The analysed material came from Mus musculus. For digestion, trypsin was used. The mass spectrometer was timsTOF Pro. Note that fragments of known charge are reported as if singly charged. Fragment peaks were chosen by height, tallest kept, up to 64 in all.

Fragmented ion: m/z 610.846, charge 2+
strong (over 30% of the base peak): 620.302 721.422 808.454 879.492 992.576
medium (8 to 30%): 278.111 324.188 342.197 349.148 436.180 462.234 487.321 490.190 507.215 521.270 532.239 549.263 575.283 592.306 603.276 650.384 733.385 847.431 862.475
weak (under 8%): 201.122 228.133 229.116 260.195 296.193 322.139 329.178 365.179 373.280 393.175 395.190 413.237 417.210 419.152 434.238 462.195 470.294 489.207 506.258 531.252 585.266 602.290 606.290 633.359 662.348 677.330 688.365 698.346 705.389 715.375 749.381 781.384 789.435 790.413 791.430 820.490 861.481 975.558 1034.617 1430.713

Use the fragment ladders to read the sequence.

The precursor m/z of 610.846 at charge 2+ translates to a neutral mass of 1219.677 Da.

The y ladder begins at 19.018 (water plus a proton) and is read from the C-terminus:
y2 260.195: +241.177 = possibly K + L/I (order not shown)
y3 373.280: +113.085 = L/I
y4 487.321: +114.041 = N
y5 650.384: +163.063 = Y
y6 721.422: +71.038 = A
y7 808.454: +87.032 = S
y8 879.492: +71.038 = A
y9 992.576: +113.084 = L/I
Final y -> MH+: 228.11 = possibly D + L/I, or E + V, or M + P (order not shown)

Stepping through the b ions from the N-terminus, beginning from a proton (1.007):
b2 229.116: +228.109 = possibly D + L/I, or E + V, or M + P (order not shown)
b3 342.197: +113.081 = L/I
b4 413.237: +71.040 = A

The steps fix <gap 228.109>LASAYNL<gap 241.177>, where a mass stands for residues that they leave open. L is written for L/I.

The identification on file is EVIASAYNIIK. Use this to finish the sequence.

EV weighs 228.111, for the gap of 228.109.
IK weighs 241.179, for the gap of 241.177.
The peptide's calculated mass is 1219.681 Da.

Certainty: 99%
Ions assigned: 201.122 is a2 | 228.133 is int. NI | 229.116 is b2 | 260.195 is y2 | 278.111 is int. YN | 322.139 is int. SAY | 324.188 is b3-H2O | 342.197 is b3 | 349.148 is int. AYN | 373.280 is y3 | 393.175 is int. ASAY | 413.237 is b4 | 436.180 is int. SAYN | 462.234 is int. AYNI | 470.294 is y4-NH3 | 487.321 is y4 | 633.359 is y5-NH3 | 650.384 is y5 | 721.422 is y6 | 791.430 is y7-NH3 | 808.454 is y7 | 861.481 is y8-H2O | 862.475 is y8-NH3 | 879.492 is y8 | 975.558 is y9-NH3 | 992.576 is y9